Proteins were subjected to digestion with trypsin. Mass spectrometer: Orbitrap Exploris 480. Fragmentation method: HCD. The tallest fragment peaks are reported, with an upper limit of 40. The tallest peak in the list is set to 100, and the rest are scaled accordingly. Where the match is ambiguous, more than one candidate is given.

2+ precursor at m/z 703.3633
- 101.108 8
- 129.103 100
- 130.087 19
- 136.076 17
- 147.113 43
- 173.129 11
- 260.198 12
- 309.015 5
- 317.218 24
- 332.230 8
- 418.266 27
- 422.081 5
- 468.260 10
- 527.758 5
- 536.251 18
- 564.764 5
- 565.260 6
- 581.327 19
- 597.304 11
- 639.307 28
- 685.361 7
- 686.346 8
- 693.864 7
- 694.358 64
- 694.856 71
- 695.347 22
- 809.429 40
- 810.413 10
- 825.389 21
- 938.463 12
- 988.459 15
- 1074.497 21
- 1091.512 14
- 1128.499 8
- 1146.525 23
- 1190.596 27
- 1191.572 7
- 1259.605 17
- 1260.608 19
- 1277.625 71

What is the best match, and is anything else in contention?
1) KSVH(+15.99)EPMYTGLK [0.99]

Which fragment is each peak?
147.11 y1+ | 260.20 y2+ | 317.22 y3+ | 418.27 y4+ | 581.33 y5+ | 809.43 y7+ | 938.46 y8+ | 1091.51 y9+ | 1190.60 y10+ | 1277.63 y11+ | 639.31 y11++ | 468.26 b4+ | 597.30 b5+ | 694.36 b6+ | 825.39 b7+ | 988.46 b8+ | 1146.53 b10+ | 1259.61 b11+ | 129.10 y1-H2O+ | 130.09 y1-NH3+ | 695.35 y6-NH3+ | 1074.50 y9-NH3+ | 1260.61 y11-NH3+ | 536.25 b9-H2O++ | 1128.50 b10-H2O+ | 564.76 b10-H2O++ | 565.26 b10-NH3++ | 101.11 a1+ | 694.86 precursor-NH3++ | 136.08 imm(Y)

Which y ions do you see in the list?
y1, y2, y3, y4, y5, y7, y8, y9, y10 and y11.

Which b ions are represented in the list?
b4, b5, b6, b7, b8, b10 and b11.

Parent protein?
ATP synthase subunit alpha (atpA, A0A4P6HP40, Solidesulfovibrio carbinolicus), residues 140 to 151.